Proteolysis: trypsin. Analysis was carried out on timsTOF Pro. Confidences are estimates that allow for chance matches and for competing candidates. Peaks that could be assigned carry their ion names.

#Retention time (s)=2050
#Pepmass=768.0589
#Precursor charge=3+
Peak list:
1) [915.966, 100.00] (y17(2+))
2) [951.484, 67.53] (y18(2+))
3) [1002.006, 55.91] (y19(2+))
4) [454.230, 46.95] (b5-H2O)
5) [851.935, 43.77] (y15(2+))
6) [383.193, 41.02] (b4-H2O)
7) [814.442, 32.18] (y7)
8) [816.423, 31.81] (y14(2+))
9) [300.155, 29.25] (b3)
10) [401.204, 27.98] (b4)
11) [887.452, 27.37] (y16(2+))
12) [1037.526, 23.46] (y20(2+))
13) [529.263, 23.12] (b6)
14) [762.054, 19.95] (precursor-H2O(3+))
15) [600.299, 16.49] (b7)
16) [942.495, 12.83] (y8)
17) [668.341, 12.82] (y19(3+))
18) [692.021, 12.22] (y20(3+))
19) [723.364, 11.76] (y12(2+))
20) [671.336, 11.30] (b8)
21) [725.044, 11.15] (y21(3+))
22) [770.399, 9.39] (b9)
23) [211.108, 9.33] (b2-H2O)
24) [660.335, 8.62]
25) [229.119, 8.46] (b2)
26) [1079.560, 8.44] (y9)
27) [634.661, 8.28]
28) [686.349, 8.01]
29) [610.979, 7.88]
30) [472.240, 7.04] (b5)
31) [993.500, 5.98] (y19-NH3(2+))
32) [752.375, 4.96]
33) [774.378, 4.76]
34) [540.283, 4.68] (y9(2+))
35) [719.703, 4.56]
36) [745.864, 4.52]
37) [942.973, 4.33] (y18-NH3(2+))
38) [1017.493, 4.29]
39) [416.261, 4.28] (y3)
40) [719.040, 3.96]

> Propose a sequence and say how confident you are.
[Acetyl]-SVATAGAAVSTQHHQPTAEQIR
Probability correct: 0.99
Could also be: none